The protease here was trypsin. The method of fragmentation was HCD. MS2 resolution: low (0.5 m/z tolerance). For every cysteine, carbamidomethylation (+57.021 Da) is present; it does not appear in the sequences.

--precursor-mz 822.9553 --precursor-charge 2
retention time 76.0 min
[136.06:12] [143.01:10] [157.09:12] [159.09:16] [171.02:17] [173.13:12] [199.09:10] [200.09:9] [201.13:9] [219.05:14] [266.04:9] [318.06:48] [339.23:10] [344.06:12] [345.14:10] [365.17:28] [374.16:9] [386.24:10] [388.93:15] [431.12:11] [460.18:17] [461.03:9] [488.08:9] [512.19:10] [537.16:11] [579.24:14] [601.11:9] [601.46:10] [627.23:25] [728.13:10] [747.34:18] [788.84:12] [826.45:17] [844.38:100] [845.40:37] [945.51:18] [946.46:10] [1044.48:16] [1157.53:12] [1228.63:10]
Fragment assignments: 143.01 (a2), 171.02 (b2), 201.13 (y2-NH3), 318.06 (b3), 460.18 (a5), 488.08 (b5), 579.24 (y5), 747.34 (y7), 826.45 (y8-H2O), 844.38 (y8), 845.40 (y8 isotope), 945.51 (y9), 946.46 (y9 isotope), 1044.48 (y10), 1157.53 (y11), 1228.63 (y12)
Best match: GLM(ox)VALVTPPAVFDAK
ID confidence: high
Alternatives: none in contention
Molecular formula: C76H125N17O21S; Theoretical neutral mass: 1643.8957 Da; Share of listed intensity explained: 55%; Bond coverage: 9 of 15; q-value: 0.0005; Observed mass: 1643.896 Da